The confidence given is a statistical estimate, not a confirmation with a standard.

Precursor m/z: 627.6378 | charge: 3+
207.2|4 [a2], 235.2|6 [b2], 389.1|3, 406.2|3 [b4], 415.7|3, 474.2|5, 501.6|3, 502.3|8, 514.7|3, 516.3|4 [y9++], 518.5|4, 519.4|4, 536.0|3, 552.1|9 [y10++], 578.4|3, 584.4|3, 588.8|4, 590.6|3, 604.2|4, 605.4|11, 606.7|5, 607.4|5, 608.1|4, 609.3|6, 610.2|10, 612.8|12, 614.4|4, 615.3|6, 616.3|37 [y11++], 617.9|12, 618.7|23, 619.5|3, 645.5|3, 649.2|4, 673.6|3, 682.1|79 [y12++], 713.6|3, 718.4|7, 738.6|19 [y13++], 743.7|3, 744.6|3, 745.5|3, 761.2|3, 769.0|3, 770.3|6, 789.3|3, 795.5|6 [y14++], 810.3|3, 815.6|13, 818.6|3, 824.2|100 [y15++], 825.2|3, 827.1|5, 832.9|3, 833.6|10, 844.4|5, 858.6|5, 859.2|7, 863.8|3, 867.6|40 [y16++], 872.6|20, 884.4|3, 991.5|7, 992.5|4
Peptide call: FSGNLMEANSHNFTAIK, probability 0.99
Modified residues: none
Monoisotopic mass: 1879.8887 Da
Precursor error: +1.5 ppm
Bond coverage: 8 of 16
Precursor neutral mass: 1879.892 Da
Order not fixed by the main ion series: N9-K17

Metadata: The study's record names Bathymodiolus thermophilus and Bathymodiolus azoricus. The sample: material: gill tissue. enzyme=trypsin. The fragment scans are low resolution (about ±0.5 m/z).